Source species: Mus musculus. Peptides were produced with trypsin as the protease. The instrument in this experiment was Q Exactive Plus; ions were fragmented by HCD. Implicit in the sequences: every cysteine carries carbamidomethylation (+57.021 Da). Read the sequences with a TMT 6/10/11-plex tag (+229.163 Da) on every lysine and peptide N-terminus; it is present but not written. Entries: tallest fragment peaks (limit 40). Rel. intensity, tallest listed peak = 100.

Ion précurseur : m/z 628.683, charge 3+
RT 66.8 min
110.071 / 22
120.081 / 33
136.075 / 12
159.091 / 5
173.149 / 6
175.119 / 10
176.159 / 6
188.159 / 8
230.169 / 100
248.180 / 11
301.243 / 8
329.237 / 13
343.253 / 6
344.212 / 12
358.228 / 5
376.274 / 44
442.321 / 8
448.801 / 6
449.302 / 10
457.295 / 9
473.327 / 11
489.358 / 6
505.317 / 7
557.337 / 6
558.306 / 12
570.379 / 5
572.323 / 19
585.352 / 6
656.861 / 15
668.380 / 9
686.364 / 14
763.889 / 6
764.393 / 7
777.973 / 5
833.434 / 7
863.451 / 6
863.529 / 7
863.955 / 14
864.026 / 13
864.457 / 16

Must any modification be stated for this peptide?
The answer is no.

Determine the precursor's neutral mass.
Neutral mass = 3 × (m/z − 1.00728) = 1883.027 Da.

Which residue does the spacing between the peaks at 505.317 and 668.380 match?
It works out to 163.063, which fits tyrosine (Y) (residue mass 163.063).

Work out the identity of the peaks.
120.081 (immonium F) | 136.075 (immonium Y) | 230.169 (whole tag) | 344.212 (b1) | 376.274 (y1) | 457.295 (b2) | 505.317 (y2) | 572.323 (b3) | 656.861 (y8^2) | 668.380 (y3) | 686.364 (b4) | 833.434 (b5)

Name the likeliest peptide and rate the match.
{"NIDNFLNRYEK": "99%"}

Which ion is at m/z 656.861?
m/z: 656.861 | Ion: y8^2 | Description: the last 8 residues (NFLNRYEK), charge 2+

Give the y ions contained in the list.
y1, y2, y3 and y8.

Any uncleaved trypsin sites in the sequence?
1 (after R8).

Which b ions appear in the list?
b1, b2, b3, b4 and b5.